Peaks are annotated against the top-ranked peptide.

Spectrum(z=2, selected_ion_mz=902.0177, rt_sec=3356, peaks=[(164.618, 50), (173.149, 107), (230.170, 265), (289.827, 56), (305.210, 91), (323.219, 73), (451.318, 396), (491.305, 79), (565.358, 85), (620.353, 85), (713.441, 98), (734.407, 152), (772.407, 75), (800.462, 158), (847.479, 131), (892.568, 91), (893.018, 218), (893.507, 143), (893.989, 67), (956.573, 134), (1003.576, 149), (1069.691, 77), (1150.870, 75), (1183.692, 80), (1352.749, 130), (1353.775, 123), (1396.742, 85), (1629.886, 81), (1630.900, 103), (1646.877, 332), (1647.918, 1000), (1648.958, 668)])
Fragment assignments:
ion	m/z
y1	451.318
precursor-H2O++	893.018
b4	734.407
b7	1003.576
precursor-NH3++	893.507
y6	956.573
b5	847.479
b10	1352.749
y3	713.441
intact tag	305.210
b3	620.353
y8	1183.692
b2	491.305
Ranked matches:
* [TMTpro]-SVENLGVSYVK[TMTpro] | near certain
Modifications: a TMTpro tag on the N-terminus and a TMTpro tag on K11
Molecular formula: C69[13C]14H137N15[15N]4O24
Precursor error: -12.6 ppm
Bond coverage: 7 of 10
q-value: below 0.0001
Neutral mass: 1802.021 Da
Order taken from the database: S1-V2, G6-V7, Y9-V10

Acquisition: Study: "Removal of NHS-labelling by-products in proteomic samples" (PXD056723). Species listed for the study: Homo sapiens and Bos taurus. The digest was prepared with trypsin. The spectra come from Orbitrap Ascend, and fragmentation was by HCD.